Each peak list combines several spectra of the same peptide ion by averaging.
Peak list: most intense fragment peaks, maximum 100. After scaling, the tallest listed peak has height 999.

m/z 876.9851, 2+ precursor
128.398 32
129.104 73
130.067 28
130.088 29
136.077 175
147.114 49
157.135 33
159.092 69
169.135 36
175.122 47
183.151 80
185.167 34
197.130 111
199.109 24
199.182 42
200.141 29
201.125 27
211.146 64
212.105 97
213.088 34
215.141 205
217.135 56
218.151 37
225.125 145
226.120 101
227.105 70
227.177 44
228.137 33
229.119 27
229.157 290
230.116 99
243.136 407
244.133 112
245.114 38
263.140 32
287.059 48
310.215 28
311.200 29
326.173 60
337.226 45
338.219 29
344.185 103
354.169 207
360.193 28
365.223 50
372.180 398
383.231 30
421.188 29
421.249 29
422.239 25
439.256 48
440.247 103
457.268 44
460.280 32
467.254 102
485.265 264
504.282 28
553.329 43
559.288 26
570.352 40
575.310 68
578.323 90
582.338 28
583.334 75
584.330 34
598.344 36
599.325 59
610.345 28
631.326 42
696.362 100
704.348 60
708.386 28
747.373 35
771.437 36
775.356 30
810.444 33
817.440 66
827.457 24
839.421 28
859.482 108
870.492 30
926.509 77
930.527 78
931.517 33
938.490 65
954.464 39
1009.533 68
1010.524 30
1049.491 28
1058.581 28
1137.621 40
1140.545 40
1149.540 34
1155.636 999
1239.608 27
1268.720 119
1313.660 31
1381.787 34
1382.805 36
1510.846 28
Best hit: ELELLPQLLEDLEAK (prob. 99%)
PTMs: none | Molecular formula: C79H133N17O27 | Calculated monoisotopic mass: 1751.9557 Da | Matched intensity: 57%
Explained peaks: 147.114 y1; 218.151 y2; 460.280 y4; 575.310 y5; 704.348 y6; 817.440 y7; 930.527 y8; 1058.581 y9; 1155.636 y10; 578.323 y10++; 1268.720 y11; 1510.846 y13; 243.136 b2; 372.180 b3; 485.265 b4; 598.344 b5; 129.104 y1-H2O; 130.088 y1-NH3; 200.141 y2-H2O; 201.125 y2-NH3; 1137.621 y10-H2O; 225.125 b2-H2O; 354.169 b3-H2O; 467.254 b4-H2O; 215.141 a2; 344.185 a3; 457.268 a4; 570.352 a5; 183.151 int LP-CO; 199.182 int LL-CO; 211.146 int LP; 226.120 int PQ; 227.177 int LL; 229.119 int DL; 696.362 int PQLLED; 931.517 y8 isotope

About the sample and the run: Organism: Escherichia coli. How were the ions fragmented? By HCD.